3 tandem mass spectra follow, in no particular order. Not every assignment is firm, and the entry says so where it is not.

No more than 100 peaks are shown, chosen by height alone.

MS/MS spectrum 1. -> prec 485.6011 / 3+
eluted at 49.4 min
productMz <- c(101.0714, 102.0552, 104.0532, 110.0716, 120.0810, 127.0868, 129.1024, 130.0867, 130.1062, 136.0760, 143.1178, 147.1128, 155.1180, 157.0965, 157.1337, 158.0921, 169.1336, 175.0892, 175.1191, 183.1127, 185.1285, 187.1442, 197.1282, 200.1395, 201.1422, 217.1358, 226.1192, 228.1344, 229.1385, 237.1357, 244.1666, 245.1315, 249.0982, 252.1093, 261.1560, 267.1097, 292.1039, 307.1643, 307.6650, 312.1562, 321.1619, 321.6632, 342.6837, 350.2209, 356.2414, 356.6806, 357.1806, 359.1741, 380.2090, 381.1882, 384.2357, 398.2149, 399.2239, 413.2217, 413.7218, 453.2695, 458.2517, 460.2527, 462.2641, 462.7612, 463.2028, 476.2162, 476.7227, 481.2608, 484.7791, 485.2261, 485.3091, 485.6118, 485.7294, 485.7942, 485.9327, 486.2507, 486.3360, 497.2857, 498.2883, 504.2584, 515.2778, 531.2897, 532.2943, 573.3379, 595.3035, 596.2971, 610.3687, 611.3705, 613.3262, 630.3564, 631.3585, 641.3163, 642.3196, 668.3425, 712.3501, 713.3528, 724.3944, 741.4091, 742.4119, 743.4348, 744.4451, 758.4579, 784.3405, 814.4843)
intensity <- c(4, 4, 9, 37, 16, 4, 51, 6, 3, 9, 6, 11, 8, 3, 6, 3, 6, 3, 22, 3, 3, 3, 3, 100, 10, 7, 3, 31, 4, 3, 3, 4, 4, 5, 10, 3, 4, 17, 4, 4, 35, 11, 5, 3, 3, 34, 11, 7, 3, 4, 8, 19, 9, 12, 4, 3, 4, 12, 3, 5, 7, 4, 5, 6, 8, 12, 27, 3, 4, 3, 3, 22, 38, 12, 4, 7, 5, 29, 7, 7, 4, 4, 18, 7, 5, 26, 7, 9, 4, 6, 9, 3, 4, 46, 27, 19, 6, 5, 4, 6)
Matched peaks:
110.0716 imm(H)
136.0760 imm(Y)
158.0921 y(1)-NH3
175.1191 y(1)
228.1344 VAG internal
229.1385 VAG internal+i
237.1357 b(2)-NH3
312.1562 b(5)-H2O²⁺
321.1619 b(5)²⁺
321.6632 b(5)²⁺+i
356.6806 b(6)²⁺
357.1806 b(6)²⁺+i
413.2217 b(7)²⁺
413.7218 b(7)²⁺+i
460.2527 y(4)
462.7612 b(8)²⁺
504.2584 b(4)
531.2897 y(5)
532.2943 y(5)+i
613.3262 y(6)-NH3
630.3564 y(6)
631.3585 y(6)+i
641.3163 b(5)
642.3196 b(5)+i
712.3501 b(6)
713.3528 b(6)+i
743.4348 y(7)
814.4843 y(8)
Peptide: RPYSHALVAGIDR 0.99
Mass error: +1.7 ppm | Explained intensity: 34% | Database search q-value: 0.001 | Species: Homo sapiens

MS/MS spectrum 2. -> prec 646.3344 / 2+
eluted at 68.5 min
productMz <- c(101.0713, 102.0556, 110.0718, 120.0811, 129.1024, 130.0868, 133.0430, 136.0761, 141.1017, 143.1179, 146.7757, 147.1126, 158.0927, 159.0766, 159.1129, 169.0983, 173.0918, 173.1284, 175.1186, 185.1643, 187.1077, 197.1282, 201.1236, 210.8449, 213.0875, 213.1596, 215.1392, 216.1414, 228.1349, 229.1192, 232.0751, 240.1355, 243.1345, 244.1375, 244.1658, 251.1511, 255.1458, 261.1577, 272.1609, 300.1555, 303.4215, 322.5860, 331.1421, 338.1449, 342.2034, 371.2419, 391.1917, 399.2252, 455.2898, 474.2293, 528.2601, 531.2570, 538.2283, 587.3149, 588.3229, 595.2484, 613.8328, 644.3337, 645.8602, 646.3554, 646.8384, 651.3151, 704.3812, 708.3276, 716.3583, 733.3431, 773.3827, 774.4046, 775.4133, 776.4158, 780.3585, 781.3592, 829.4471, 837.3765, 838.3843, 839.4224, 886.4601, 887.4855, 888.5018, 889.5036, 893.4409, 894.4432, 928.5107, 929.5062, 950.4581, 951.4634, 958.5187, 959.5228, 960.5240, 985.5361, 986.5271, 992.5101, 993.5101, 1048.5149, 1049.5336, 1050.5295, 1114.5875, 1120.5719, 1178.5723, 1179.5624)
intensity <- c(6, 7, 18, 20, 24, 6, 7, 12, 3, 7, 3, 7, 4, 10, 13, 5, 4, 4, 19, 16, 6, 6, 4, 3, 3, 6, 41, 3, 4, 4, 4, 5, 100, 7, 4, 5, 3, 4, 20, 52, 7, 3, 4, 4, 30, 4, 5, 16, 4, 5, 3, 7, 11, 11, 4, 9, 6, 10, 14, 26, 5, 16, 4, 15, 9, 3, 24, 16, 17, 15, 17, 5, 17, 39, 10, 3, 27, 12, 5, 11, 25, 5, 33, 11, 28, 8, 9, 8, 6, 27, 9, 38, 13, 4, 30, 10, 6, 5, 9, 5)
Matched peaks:
102.0556 imm(E)
158.0927 y(1)-NH3
175.1186 y(1)
215.1392 a(2)
216.1414 a(2)+i
243.1345 b(2)
244.1375 b(2)+i
342.2034 b(3)
391.1917 y(3)
399.2252 VIE(cam) internal
455.2898 b(4)
474.2293 y(4)-CH4SO
538.2283 y(4)
587.3149 y(5)-CH4SO
588.3229 y(5)-CH4SO+i
651.3151 y(5)
773.3827 y(6)-CH4SO
837.3765 y(6)
838.3843 y(6)+i
886.4601 y(7)-CH4SO
950.4581 y(7)
951.4634 y(7)+i
985.5361 y(8)-CH4SO
1049.5336 y(8)
1050.5295 y(8)+i
1178.5723 y(9)
Peptide: IEVIE(cam)IM(ox)TDR 0.55 / IE(cam)VIEIM(ox)TDR 0.15

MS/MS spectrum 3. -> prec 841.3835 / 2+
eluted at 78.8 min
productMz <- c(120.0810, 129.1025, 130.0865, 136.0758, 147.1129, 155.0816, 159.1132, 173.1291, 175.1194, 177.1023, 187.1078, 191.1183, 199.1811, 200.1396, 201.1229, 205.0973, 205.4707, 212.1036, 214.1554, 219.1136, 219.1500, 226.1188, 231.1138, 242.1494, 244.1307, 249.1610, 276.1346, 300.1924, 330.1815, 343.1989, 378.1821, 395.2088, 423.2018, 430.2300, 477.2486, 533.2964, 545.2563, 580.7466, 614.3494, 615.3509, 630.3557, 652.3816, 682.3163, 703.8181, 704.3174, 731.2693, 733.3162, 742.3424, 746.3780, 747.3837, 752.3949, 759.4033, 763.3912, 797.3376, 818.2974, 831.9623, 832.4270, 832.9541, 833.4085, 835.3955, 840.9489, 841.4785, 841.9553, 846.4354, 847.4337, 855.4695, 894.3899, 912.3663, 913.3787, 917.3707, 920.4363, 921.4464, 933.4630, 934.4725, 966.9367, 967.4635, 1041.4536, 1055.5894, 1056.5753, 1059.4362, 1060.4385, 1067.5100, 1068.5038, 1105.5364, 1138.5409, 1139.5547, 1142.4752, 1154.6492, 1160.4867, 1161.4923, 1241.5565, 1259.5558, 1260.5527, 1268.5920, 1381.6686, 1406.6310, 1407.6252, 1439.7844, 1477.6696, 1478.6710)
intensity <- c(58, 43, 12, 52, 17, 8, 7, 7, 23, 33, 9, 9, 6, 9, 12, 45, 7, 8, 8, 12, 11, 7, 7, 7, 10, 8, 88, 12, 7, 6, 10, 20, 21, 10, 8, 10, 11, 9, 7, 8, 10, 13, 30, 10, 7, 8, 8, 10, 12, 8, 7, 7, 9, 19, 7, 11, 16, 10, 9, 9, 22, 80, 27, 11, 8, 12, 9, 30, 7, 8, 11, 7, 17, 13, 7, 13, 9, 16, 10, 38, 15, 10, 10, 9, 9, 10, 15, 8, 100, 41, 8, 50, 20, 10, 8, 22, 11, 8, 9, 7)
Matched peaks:
120.0810 imm(F)
129.1025 y(1)-H2O
130.0865 y(1)-NH3
147.1129 y(1)
159.1132 SV-CO internal
173.1291 VT-CO internal
177.1023 a(2)
187.1078 SV internal
191.1183 FA-CO internal
201.1229 VT internal
205.0973 b(2)
219.1136 FA internal
226.1188 y(2)-H2O
244.1307 y(2)
276.1346 b(3)
343.1989 y(3)
395.2088 a(4)
423.2018 b(4)
430.2300 y(4)
545.2563 y(5)
580.7466 y(10)²⁺
682.3163 y(6)
703.8181 y(12)²⁺
704.3174 y(12)²⁺+i
797.3376 y(7)
912.3663 y(8)
1059.4362 y(9)
1060.4385 y(9)+i
1142.4752 y(10)-H2O
1160.4867 y(10)
1161.4923 y(10)+i
1241.5565 y(11)-H2O
1259.5558 y(11)
1260.5527 y(11)+i
1406.6310 y(12)
1407.6252 y(12)+i
1477.6696 y(13)
1478.6710 y(13)+i
Peptide: GFAFVTFDDHDSVD(-h2o)K 0.90
Mass error: +6.2 ppm | Explained intensity: 54% | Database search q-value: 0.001

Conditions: Taxonomy: Homo sapiens. Sample details: material: cells; extract: anti-Flag immunoprecipitation. Protein cleavage by trypsin. Tandem mass spectra were obtained on Q Exactive HF by means of HCD fragmentation.